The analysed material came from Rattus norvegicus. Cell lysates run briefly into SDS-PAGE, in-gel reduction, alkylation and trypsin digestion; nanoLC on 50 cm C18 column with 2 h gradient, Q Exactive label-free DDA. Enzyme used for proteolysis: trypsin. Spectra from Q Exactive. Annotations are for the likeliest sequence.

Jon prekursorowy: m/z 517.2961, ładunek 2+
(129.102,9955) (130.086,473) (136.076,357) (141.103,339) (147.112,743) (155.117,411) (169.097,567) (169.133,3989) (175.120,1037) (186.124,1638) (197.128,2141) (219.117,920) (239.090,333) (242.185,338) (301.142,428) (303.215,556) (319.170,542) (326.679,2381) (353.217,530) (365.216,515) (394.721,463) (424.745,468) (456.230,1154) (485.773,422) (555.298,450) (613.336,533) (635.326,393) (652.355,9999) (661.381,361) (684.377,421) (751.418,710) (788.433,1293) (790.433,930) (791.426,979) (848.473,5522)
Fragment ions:
| m/z | ion |
|---|---|
| 175.120 | y1 |
| 319.170 | y3 |
| 456.230 | y4 |
| 555.298 | y5 |
| 652.355 | y6 |
| 326.679 | y6++ |
| 751.418 | y7 |
| 848.473 | y8 |
| 424.745 | y8++ |
| 186.124 | b2 |
| 635.326 | y6-NH3 |
| 169.097 | b2-NH3 |
| 365.216 | b4-NH3 |
| 169.133 | int. PV-CO |
| 197.128 | int. PV |
Putative peptide: GKPVPVHGSR [0.99]
Modified residues: none; Theoretical neutral mass: 1032.5829 Da; Precursor error: -5.0 ppm; Share of listed intensity explained: 60%; Bond coverage: 7 of 9; Taxon: Rattus norvegicus; Precursor neutral mass: 1032.578 Da; Order not fixed by the main ion series: G1-K2, G8-S9